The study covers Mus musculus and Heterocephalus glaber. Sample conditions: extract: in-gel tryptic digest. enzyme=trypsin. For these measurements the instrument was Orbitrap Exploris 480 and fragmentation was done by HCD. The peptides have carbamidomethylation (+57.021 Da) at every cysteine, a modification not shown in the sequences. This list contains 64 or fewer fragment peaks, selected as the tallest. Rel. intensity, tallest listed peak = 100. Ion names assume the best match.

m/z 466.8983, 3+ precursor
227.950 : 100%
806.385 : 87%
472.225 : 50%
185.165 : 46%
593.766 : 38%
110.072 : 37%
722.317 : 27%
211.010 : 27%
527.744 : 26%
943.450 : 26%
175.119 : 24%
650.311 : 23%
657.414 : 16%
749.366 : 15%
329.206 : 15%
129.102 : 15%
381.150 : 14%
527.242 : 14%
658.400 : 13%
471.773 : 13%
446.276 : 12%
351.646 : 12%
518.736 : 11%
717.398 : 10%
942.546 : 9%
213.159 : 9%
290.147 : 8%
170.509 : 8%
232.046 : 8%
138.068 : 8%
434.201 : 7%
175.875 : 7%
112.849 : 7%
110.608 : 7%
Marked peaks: 175.119 (y1) | 446.276 (y4) | 749.366 (y6) | 806.385 (y7) | 943.450 (y8) | 472.225 (y8++) | 593.766 (y10++) | 650.311 (y11++) | 213.159 (b2) | 527.242 (y9-H2O++) | 527.744 (y9-NH3++) | 185.165 (a2) | 381.150 (DQH internal) | 110.072 (imm. H)
Possible sequences: {"VIDQHGCE(me)SIAR": "very likely"}
Modified residues: methylation on E8
Calculated mass: 1397.6721 Da
Backbone bonds with an ion: 7 of 11
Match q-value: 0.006
Protein match: RILP-like protein 1 (Rilpl1, Q9JJC6)
Protein positions: 41-52
Organism: Mus musculus
Order taken from the database: D3-Q4, C7-E8, S9-A11